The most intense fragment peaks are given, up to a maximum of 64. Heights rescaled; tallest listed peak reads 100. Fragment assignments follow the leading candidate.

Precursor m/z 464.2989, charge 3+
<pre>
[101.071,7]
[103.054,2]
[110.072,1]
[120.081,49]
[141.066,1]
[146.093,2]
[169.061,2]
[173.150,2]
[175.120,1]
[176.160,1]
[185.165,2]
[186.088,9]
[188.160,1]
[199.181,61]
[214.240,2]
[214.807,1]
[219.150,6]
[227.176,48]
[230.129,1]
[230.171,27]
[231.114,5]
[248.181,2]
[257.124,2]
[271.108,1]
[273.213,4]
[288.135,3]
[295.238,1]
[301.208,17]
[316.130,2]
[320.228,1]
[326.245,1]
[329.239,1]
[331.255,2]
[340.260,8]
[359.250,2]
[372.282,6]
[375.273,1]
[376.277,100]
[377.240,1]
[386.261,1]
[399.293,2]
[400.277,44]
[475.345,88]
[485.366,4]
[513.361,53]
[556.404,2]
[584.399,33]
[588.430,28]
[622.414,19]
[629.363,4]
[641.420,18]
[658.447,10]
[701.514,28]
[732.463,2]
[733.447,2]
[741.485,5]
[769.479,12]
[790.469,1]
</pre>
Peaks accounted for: 101.071 (immonium Q), 120.081 (immonium F), 186.088 (int. GQ), 230.171 (cleaved tag), 257.124 (int. AGQ), 273.213 (a1), 301.208 (b1), 359.250 (y1-NH3), 372.282 (a2), 376.277 (y1), 400.277 (b2), 475.345 (y2), 485.366 (a3), 513.361 (b3), 556.404 (a4), 584.399 (b4), 622.414 (y3), 641.420 (b5), 732.463 (y4-H2O), 733.447 (y4-NH3), 741.485 (a6), 769.479 (b6), 790.469 (y5-NH3)
Proposed peptide: (+229.16)-AVLAGQFVK(+229.16), 0.99
PTMs: a TMT 6/10/11-plex tag on the N-terminus and a TMT 6/10/11-plex tag on K9
Elemental formula: C60[13C]8H113N13[15N]2O15
Intensity explained: 68%
Bond coverage: 8 of 8
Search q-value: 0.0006
Taxon: Homo sapiens
Neutral mass: 1389.875 Da
Order not shown by the fragments: none

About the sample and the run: Material from Homo sapiens was analysed. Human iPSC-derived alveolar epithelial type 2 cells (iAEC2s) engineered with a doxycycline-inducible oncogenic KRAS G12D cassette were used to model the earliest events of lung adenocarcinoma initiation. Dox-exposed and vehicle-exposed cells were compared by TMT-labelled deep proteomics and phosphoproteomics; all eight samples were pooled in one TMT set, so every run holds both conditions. Sample conditions: strain: iPSC line with NKX2-1 GFP and SFTPC tdTomato reporters; material: iPSC-derived alveolar epithelial type 2 cells; genotype: doxycycline-inducible KRAS G12D in AAVS1; extract: whole proteome; tmt mix: doxycycline vs vehicle. Digestion was done with trypsin. The spectra were recorded on Q Exactive HF-X. Where isotope peaks gave a fragment's charge, it was converted to its singly charged m/z.